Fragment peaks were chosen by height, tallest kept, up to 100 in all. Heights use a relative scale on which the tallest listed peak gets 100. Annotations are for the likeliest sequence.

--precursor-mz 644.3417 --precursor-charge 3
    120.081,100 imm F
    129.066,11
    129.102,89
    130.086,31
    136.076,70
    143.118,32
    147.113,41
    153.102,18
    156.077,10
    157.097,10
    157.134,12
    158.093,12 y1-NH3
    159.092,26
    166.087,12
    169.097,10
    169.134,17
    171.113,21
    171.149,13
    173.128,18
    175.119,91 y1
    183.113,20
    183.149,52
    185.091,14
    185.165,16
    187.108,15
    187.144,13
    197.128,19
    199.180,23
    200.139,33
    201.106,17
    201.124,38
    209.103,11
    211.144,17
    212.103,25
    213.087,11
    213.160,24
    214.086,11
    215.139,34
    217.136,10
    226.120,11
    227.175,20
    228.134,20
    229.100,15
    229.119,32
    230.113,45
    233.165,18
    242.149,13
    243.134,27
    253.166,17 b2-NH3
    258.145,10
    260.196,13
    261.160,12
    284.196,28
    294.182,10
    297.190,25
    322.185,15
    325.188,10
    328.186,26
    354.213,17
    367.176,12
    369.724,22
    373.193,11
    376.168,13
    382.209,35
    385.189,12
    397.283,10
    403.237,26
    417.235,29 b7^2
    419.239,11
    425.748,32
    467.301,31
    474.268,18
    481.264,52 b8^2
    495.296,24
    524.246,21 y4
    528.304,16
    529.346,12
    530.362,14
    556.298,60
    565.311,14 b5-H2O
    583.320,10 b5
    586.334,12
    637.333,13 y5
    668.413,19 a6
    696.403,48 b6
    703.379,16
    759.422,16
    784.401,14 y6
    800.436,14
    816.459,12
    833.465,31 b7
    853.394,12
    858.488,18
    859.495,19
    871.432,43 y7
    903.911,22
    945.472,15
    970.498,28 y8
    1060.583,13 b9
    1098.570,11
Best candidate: LRPESLHQVSFLFSDR, probability 99%
Chemical formula: C87H135N25O25
Bond coverage: 9 of 15
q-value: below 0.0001
Precursor neutral mass: 1930.003 Da
Peptide ends: one end was not made by the enzyme
Order not shown by the fragments: L1-S5, F13-D15

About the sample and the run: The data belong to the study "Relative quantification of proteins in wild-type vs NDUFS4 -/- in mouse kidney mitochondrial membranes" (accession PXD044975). Source species: Mus musculus. Sample details: material: kidney mitochondrial membranes; genotype: wild type; health: healthy; time: age 4-5 weeks. Proteins were proteolysed with trypsin. Spectra were acquired by HCD fragmentation; the instrument was Q Exactive HF.